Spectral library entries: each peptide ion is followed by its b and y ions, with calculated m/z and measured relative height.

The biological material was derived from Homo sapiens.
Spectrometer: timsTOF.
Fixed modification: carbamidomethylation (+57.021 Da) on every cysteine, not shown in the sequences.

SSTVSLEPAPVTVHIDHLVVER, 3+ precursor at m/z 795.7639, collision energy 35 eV
- m/z=375.19; y=64; label=b4
- m/z=462.22; y=42; label=b5
- m/z=502.30; y=61; label=y4
- m/z=559.31; y=50; label=y9 2+
- m/z=659.37; y=100; label=y11 2+
- m/z=704.35; y=35; label=b7
- m/z=757.43; y=40; label=y13 2+
- m/z=792.95; y=29; label=y14 2+
- m/z=817.43; y=54; label=b16 2+
- m/z=841.47; y=45; label=y15 2+
- m/z=867.47; y=34; label=y7
- m/z=905.99; y=24; label=y16 2+
- m/z=962.54; y=39; label=y17 2+
- m/z=980.55; y=37; label=y8
- m/z=1006.05; y=52; label=y18 2+
- m/z=1055.59; y=52; label=y19 2+
- m/z=1117.61; y=40; label=y9

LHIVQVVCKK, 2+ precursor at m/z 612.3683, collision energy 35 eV
- m/z=251.15; y=75; label=b2
- m/z=435.24; y=11; label=y3
- m/z=534.31; y=100; label=y4
- m/z=591.36; y=46; label=b5
- m/z=633.38; y=90; label=y5
- m/z=690.43; y=95; label=b6
- m/z=761.43; y=45; label=y6
- m/z=789.50; y=94; label=b7
- m/z=860.50; y=57; label=y7
- m/z=973.59; y=59; label=y8

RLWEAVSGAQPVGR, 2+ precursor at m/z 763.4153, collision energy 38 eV
- m/z=585.31; y=84; label=b4
- m/z=656.35; y=51; label=b5
- m/z=684.38; y=83; label=y7
- m/z=755.42; y=100; label=b6
- m/z=771.41; y=54; label=y8
- m/z=842.45; y=75; label=b7
- m/z=941.52; y=52; label=y10
- m/z=970.51; y=59; label=b9
- m/z=1070.56; y=38; label=y11
- m/z=1098.57; y=44; label=b10
- m/z=1256.64; y=38; label=y12

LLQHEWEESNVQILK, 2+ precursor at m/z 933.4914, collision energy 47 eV
- m/z=355.23; y=66; label=b3
- m/z=373.28; y=6; label=y3
- m/z=492.29; y=14; label=b4
- m/z=501.34; y=26; label=y4
- m/z=621.34; y=32; label=b5
- m/z=714.45; y=31; label=y6
- m/z=801.48; y=19; label=y7
- m/z=807.41; y=100; label=b6
- m/z=930.53; y=41; label=y8
- m/z=936.46; y=39; label=b7
- m/z=1245.65; y=51; label=y10
- m/z=1374.69; y=18; label=y11